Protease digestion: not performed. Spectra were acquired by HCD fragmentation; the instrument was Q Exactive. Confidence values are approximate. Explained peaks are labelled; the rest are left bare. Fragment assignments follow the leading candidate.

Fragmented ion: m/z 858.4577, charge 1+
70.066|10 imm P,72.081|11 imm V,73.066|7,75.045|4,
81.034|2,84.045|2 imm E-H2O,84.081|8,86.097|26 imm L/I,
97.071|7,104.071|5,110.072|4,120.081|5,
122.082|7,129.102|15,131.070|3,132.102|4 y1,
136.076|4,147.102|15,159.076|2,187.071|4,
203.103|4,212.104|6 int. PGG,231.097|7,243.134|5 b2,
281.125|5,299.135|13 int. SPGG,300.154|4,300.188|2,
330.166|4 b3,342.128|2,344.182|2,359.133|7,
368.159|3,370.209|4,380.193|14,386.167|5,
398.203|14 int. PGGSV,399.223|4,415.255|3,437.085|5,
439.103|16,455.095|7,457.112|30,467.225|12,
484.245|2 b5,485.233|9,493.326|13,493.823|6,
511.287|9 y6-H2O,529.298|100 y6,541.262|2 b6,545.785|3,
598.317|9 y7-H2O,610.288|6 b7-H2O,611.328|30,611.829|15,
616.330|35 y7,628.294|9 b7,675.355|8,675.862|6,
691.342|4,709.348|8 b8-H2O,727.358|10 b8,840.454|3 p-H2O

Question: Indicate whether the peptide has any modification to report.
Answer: No, none to report.

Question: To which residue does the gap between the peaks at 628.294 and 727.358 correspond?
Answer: The distance between the peaks is 99.064, which fits the residue mass of valine (V), 99.068.

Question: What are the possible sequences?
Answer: IESPGGSVL - 99%

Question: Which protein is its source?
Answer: E3 ubiquitin-protein ligase HUWE1 (HUWE1, Q7Z6Z7), residues 862 to 870.

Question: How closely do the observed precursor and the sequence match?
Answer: The m/z should be 858.4567 in theory, so the error is +1.1 ppm.

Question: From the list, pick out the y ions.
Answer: y1, y6 and y7.